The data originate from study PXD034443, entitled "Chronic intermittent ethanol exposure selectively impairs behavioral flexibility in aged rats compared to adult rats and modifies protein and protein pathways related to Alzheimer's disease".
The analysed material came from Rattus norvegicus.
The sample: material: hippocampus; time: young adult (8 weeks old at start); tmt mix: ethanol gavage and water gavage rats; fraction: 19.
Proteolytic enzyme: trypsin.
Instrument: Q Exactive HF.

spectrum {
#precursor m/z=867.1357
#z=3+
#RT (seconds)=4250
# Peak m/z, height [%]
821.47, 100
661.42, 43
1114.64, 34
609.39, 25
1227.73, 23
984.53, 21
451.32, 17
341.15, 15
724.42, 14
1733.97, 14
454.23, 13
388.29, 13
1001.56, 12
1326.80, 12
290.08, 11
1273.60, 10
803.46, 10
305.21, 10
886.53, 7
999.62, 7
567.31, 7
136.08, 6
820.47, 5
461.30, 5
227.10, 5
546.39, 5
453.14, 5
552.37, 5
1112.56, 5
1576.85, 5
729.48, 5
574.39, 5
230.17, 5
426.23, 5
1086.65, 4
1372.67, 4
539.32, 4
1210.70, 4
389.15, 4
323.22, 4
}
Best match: DIK(tmtpro)PENLLVC(cam)EYPDGTK(tmtpro) - firm, 99%
Modified residues: a TMTpro tag on K3, carbamidomethylation on C10 and a TMTpro tag on K17 | Chemical formula: C103[13C]14H189N23[15N]4O36S | Share of listed intensity explained: 83% | Cleavages seen: 11 of 16
Assigned peaks: 136.08 -> Imm-Y, 227.10 -> int. PE, 290.08 -> int. C(cam)E, 305.21 -> cleaved tag, 341.15 -> int. PEN, 389.15 -> int. VC(cam)E, 451.32 -> y1, 453.14 -> int. C(cam)EY, 454.23 -> int. PENL, 546.39 -> int. IK(tmtpro), 552.37 -> y2, 567.31 -> int. PENLL, 609.39 -> y3, 661.42 -> b3, 724.42 -> y4, 803.46 -> y5-H2O, 821.47 -> y5, 984.53 -> y6, 1001.56 -> b6, 1086.65 -> a7, 1114.64 -> b7, 1210.70 -> b8-NH3, 1227.73 -> b8, 1273.60 -> y8, 1326.80 -> b9, 1372.67 -> y9